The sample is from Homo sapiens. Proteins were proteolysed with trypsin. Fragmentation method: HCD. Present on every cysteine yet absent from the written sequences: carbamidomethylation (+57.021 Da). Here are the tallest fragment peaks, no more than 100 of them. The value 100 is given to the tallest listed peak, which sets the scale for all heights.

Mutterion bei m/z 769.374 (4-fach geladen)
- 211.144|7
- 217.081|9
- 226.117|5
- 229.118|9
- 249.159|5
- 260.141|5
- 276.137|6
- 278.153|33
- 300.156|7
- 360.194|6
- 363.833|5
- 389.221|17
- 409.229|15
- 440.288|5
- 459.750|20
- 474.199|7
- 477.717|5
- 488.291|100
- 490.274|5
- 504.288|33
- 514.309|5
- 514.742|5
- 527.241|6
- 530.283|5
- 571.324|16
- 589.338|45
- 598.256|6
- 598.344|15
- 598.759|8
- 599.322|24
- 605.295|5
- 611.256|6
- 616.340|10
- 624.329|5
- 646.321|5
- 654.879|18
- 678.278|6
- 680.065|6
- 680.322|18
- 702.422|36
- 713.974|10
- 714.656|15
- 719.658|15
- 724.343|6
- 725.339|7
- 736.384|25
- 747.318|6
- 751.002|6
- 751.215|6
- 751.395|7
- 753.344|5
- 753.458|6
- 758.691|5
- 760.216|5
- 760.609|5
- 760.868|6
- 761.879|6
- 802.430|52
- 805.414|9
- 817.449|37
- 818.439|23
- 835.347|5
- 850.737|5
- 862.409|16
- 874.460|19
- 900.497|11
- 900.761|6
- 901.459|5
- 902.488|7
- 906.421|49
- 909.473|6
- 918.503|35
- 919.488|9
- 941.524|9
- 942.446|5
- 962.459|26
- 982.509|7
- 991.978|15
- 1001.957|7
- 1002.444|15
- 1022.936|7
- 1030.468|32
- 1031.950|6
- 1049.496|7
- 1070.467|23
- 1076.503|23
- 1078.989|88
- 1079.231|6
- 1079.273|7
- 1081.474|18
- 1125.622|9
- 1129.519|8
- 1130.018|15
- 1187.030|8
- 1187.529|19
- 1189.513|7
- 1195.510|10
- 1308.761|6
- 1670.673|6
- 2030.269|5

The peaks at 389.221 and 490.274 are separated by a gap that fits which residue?
The observed gap, 101.053, agrees with the residue mass of threonine (T), 101.048.

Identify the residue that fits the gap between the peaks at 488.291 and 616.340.
Observed 128.049, residue mass 128.059, matched to glutamine (Q).

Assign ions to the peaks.
y(4) (488.291); y(18)++ (1078.989); y(6) (802.430); b(5) (589.338); b(7) (817.449); b(6) (702.422); b(8) (918.503); y(2) (278.153); y(17)++ (1030.468); y(7) (962.459); y(5)-NH3 (599.322); y(18)-NH3++ (1070.467); y(8) (1076.503); b(8)++ (459.750); y(9)-H2O (1187.529); b(3) (389.221); b(5)-H2O (571.324); y(22)+++ (862.409); y(19)++ iso1 (1130.018); y(18)+++ (719.658); b(7)++ (409.229); b(8)-H2O (900.497); y(5) (616.340); internal DT (217.081); internal ID (229.118); y(19)++ (1129.519); y(20)++ (1187.030); internal PI (211.144); internal PGFGD (474.199); y(16)++ (1001.957); internal PGFGDH (611.256); b(2) (276.137); b(8)-NH3 (901.459); y(2)-H2O (260.141); b(4) (490.274); y(19)+++ (753.344); internal QP (226.117)

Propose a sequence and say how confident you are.
M[Oxidation]KLTVIDTPGFGDHINNENCWQPIMK, probability 99%

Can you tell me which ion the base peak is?
Ion y(4) is the peak at m/z 488.291: the last 4 residues (PIMK), charge 1+.

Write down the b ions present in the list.
b2, b3, b4, b5, b6, b7 and b8.